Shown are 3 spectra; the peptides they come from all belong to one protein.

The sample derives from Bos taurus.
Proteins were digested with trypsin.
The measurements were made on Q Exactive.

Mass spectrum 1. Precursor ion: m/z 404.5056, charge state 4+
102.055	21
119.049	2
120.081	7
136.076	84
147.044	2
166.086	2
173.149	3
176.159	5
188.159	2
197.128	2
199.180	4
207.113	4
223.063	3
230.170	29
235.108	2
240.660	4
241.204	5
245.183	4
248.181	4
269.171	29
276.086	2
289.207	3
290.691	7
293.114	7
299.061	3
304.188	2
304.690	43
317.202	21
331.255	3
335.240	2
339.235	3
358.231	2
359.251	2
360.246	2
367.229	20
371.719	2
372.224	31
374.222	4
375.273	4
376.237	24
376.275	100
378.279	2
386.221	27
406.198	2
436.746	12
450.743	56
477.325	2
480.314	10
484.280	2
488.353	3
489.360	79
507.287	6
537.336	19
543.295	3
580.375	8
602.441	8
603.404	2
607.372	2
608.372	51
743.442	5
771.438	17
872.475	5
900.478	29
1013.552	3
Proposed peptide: [TMT6plex]-HLGAYELLLK[TMT6plex] (99%)
Fragment ions: y1 (376.275), y2 (489.360), y2++ (245.183), y3 (602.441), b1 (367.229), b2 (480.314), b2++ (240.660), b3 (537.336), b3++ (269.171), b4 (608.372), b4++ (304.690), b5 (771.438), b5++ (386.221), b6 (900.478), b6++ (450.743), b7 (1013.552), b7++ (507.287), y1-NH3 (359.251), a1 (339.235), a4 (580.375), a5 (743.442), int. AY-CO (207.113), int. AY (235.108), int. YE (293.114), int. YEL (406.198), imm(E) (102.055), imm(Y) (136.076), cleaved tag (230.170)

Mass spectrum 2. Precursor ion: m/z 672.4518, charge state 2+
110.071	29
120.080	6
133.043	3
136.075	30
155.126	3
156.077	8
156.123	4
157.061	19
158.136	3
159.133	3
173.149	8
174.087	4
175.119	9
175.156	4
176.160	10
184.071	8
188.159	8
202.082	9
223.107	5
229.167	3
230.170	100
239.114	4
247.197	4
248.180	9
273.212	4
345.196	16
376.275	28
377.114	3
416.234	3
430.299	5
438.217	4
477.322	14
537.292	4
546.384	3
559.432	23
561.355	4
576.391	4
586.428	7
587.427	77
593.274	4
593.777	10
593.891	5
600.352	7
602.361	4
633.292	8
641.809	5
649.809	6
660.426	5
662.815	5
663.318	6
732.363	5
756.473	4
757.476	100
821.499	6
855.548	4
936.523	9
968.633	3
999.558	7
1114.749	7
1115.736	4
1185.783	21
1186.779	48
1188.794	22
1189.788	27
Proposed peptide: [TMT6plex]-K[TMT6plex]PGGGLK[TMT6plex] (99%)
Fragment ions: y1 (376.275), y3 (546.384), y5 (660.426), y6 (757.476), b1 (587.427), b5 (855.548), b6 (968.633), a1 (559.432), cleaved tag (230.170)

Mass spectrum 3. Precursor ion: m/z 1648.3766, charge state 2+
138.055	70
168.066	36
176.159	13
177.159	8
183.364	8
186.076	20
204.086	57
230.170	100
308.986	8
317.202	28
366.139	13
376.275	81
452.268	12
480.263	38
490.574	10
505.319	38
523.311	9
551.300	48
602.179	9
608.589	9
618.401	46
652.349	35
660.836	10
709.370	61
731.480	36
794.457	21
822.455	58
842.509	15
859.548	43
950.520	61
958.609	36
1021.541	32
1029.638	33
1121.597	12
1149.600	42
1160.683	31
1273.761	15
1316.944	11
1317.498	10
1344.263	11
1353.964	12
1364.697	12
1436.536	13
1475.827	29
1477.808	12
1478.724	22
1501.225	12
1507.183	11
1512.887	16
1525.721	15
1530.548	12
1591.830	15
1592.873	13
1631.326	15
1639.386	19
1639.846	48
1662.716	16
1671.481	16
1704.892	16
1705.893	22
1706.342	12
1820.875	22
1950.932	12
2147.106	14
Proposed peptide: [TMT6plex]-SYATGIQAQGGTNINDAMLMAVQLLEK[TMT6plex] (99%)
Fragment ions: y1 (376.275), y2 (505.319), y3 (618.401), y4 (731.480), y5 (859.548), y6 (958.609), y7 (1029.638), y8 (1160.683), y9 (1273.761), y11 (1475.827), y13 (1704.892), y18 (2147.106), b1 (317.202), b2 (480.263), b3 (551.300), b4 (652.349), b5 (709.370), b6 (822.455), b7 (950.520), b8 (1021.541), b9 (1149.600), b12 (1364.697), b13 (1478.724), b14 (1591.830), b15 (1705.893), b16 (1820.875), y5-NH3 (842.509), a2 (452.268), a3 (523.311), a6 (794.457), precursor-H2O++ (1639.386), precursor-NH3++ (1639.846), cleaved tag (230.170)

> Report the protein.
Inter-alpha-trypsin inhibitor heavy chain H4 (ITIH4, Q3T052).

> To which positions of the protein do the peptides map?
HLGAYELLLK (154-163), SYATGIQAQGGTNINDAMLMAVQLLEK (340-366), KPGGGLK (637-643).

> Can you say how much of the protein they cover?
Coverage = 44/916 residues = 5%.